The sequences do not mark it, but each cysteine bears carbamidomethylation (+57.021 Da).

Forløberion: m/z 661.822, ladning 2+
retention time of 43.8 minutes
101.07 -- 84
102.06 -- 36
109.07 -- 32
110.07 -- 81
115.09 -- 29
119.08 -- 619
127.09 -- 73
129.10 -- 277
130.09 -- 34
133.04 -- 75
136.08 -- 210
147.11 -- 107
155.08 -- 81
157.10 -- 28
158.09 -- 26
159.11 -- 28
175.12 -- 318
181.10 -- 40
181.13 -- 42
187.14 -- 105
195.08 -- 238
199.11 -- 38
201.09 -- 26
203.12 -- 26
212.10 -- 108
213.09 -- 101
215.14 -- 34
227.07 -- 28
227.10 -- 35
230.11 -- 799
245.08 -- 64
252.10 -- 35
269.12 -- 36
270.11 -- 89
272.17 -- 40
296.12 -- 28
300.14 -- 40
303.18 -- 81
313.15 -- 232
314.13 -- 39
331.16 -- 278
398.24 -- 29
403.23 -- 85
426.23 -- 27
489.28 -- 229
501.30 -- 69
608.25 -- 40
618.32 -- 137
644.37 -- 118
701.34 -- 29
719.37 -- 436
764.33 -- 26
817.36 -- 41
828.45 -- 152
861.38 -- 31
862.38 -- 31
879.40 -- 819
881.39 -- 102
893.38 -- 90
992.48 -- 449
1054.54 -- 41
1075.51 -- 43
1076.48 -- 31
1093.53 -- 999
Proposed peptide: TQTLCTESVQR, probability 99%
Matched intensity: 62%; Bonds covered: 8 of 10; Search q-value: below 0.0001; Protein match: A-kinase anchor protein SPHKAP (Sphkap, Q6NSW3); Neutral mass: 1321.629 Da; Residues the ladder does not order: T1-Q2, S8-V9
Ion assignments:
m/z 101.07: imm. Q
m/z 102.06: imm. E
m/z 133.04: imm. C(cam)
m/z 158.09: y(1)-NH3
m/z 175.12: y(1)
m/z 187.14: TL-CO internal
m/z 212.10: b(2)-H2O
m/z 213.09: b(2)-NH3
m/z 215.14: TL internal
m/z 230.11: b(2)
m/z 303.18: y(2)
m/z 313.15: b(3)-H2O
m/z 314.13: b(3)-NH3
m/z 331.16: b(3)
m/z 426.23: b(4)-H2O
m/z 489.28: y(4)
m/z 618.32: y(5)
m/z 719.37: y(6)
m/z 861.38: y(7)-H2O
m/z 862.38: y(7)-NH3
m/z 879.40: y(7)
m/z 992.48: y(8)
m/z 1093.53: y(9)

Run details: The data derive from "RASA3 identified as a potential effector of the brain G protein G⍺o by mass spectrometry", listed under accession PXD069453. The sample derives from Mus musculus. Sample details: material: whole brain lysate immunoprecipitate; treatment: anti-Gαo IP, GTPγS; dose: 100 µM nucleotide; extract: gel plug in-gel tryptic digest. Proteins were proteolysed with trypsin. MS/MS acquired on Q Exactive Plus.